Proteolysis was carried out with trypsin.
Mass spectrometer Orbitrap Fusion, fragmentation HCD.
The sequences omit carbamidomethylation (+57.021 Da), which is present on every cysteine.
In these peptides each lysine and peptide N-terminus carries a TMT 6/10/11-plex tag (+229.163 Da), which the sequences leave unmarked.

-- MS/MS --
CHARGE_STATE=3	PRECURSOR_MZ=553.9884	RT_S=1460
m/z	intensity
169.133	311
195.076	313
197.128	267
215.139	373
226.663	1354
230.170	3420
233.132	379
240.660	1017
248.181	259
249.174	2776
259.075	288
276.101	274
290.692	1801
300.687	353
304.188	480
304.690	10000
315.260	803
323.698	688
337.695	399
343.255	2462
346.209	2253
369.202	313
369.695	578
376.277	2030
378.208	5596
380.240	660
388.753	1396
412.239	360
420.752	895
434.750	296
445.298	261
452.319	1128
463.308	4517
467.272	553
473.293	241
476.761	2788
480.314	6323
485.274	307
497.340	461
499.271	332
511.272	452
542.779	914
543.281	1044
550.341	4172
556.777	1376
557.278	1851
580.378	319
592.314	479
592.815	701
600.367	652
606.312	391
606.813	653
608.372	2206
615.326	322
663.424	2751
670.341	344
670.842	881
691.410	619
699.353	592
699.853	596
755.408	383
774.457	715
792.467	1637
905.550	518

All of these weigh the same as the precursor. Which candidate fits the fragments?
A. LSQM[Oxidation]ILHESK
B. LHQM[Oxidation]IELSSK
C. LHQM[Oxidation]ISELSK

Answer: B
Matched b and y ions stand at 3 for A, 15 for B and 13 for C.

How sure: very high
Peak labels:
304.690	b3 2+
480.314	b2
378.208	b4 2+
463.308	y2
550.341	y3
230.170	intact tag
663.424	y4
343.255	b1
608.372	b3
376.277	y1
792.467	y5
452.319	a2
240.660	b2 2+
315.260	a1
774.457	y5-H2O
691.410	b4-CH4SO
369.695	b4-NH3 2+
905.550	y6
755.408	b4
499.271	b6 2+
580.378	a3
369.202	b4-H2O 2+
434.750	b5 2+
276.101	int. QM[Oxidation]
445.298	y2-H2O